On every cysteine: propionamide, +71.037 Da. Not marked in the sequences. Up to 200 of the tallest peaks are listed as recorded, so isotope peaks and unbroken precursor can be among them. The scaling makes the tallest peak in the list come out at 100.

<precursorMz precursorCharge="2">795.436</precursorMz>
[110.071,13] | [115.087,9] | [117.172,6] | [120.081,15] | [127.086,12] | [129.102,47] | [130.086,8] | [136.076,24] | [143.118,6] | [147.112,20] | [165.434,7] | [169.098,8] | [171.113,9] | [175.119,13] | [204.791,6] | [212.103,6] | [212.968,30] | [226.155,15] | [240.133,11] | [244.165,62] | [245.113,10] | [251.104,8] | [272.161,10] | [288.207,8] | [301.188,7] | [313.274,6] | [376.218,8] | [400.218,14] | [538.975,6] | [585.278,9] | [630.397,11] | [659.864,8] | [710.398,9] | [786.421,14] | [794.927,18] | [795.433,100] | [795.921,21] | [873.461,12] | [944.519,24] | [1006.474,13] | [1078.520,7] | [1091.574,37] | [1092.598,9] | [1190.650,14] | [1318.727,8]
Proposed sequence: GLTGAVFAQDKDVLR, confident
Modified residues: none | Share of listed intensity explained: 50% | Bond coverage: 8 of 14 | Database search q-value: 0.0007 | Taxon: Bos taurus | Specificity: one end was not made by the enzyme
Fragment assignments: imm(F) (120.081) | a2 (143.118) | b2 (171.113) | y1 (175.119) | a3 (244.165) | b3 (272.161) | y2 (288.207) | b5 (400.218) | y5 (630.397) | y12++ (659.864) | y13++ (710.398) | parent-H2O++ (786.421) | parent++ (795.433) | y8 (944.519) | y9 (1091.574) | y10 (1190.650) | y12 (1318.727)

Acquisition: Sample species: Bos taurus. Experimental condition: strain: German Holstein; material: kidney cortex and medulla; medium: total mixed ration, 15% crude protein. The protease used was trypsin. Acquisition instrument: Q Exactive HF.